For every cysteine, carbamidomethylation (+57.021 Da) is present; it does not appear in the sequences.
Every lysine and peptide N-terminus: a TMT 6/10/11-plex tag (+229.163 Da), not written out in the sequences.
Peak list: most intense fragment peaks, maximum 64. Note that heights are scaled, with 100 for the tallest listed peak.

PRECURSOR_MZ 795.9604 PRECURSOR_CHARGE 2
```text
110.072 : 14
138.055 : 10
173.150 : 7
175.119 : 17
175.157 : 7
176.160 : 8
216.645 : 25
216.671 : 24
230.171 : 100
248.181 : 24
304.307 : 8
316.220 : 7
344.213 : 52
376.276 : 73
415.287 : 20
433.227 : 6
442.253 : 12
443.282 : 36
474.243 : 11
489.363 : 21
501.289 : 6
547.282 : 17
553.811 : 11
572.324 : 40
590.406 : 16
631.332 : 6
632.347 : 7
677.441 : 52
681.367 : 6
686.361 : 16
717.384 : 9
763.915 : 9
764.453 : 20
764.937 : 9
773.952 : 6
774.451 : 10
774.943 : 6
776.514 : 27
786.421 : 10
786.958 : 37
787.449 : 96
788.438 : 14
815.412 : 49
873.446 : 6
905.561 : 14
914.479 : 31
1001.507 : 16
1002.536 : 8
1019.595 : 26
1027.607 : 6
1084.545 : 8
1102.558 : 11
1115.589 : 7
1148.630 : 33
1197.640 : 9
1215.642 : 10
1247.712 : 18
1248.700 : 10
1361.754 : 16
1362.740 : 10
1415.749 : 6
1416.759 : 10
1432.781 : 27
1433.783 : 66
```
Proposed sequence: NVENEVSTLK [99%]
Precursor error: +2.0 ppm; Share of listed intensity explained: 63%; Backbone bonds with an ion: 9 of 9; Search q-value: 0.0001; Organism: Rattus norvegicus; Neutral mass: 1589.906 Da; Stretches of unproven order: none
Peak identities: 376.276 is y1+, 489.363 is y2+, 590.406 is y3+, 677.441 is y4+, 776.514 is y5+, 905.561 is y6+, 1019.595 is y7+, 1148.630 is y8+, 1247.712 is y9+, 344.213 is b1+, 443.282 is b2+, 572.324 is b3+, 686.361 is b4+, 815.412 is b5+, 914.479 is b6+, 1001.507 is b7+, 1102.558 is b8+, 1215.642 is b9+, 501.289 is y7-H2O++, 1084.545 is b8-H2O+, 1197.640 is b9-H2O+, 316.220 is a1+, 415.287 is a2+, 786.958 is prec-H2O++, 787.449 is prec-NH3++, 230.171 is tag ion

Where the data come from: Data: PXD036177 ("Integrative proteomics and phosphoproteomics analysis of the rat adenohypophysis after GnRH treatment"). Organism(s): Rattus norvegicus. The sample: material: adenohypophysis; multiplexed conditions: negative control and GnRH (gonadorelin) treated. Proteins were digested with trypsin. Instrument = Q Exactive HF; fragmentation = HCD.